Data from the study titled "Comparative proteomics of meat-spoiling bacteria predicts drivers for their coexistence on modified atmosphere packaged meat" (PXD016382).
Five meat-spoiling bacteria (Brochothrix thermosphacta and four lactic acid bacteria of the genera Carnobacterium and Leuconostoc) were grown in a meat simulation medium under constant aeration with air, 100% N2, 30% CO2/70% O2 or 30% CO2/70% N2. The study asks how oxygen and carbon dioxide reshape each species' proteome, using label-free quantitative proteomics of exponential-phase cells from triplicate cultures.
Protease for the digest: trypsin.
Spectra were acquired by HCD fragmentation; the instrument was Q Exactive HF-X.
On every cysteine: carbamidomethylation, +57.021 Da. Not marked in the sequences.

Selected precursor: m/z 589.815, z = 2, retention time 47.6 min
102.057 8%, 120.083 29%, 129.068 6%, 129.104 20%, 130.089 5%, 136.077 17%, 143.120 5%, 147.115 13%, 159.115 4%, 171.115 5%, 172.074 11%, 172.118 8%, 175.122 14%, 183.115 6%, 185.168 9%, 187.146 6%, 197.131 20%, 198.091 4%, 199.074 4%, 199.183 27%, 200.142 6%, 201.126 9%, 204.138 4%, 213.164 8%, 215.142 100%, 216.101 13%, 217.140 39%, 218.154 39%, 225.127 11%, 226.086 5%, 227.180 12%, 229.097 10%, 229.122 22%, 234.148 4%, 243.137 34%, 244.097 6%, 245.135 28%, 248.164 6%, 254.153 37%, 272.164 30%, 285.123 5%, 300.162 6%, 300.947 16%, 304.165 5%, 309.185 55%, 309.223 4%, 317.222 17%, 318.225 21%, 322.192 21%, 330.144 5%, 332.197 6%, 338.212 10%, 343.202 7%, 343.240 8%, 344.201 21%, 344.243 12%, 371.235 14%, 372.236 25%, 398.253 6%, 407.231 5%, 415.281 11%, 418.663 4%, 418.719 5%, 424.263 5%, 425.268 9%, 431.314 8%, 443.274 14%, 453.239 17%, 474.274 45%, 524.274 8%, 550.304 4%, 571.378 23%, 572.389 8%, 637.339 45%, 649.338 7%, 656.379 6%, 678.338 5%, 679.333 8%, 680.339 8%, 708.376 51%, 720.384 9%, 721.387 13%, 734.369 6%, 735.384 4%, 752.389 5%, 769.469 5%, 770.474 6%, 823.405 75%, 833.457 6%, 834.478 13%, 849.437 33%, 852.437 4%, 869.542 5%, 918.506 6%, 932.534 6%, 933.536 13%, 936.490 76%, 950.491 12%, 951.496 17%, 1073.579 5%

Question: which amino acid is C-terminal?
Arginine (R)

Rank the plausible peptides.
1) EILDAYGLER | 0.99

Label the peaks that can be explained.
102.057 a1
136.077 imm. Y
175.122 y1
215.142 a2
225.127 b2-H2O
243.137 b2
304.165 y2
338.212 b3-H2O
453.239 b4-H2O
474.274 y4
524.274 b5-H2O
637.339 y5
708.376 y6
823.405 y7
936.490 y8

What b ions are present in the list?
b2.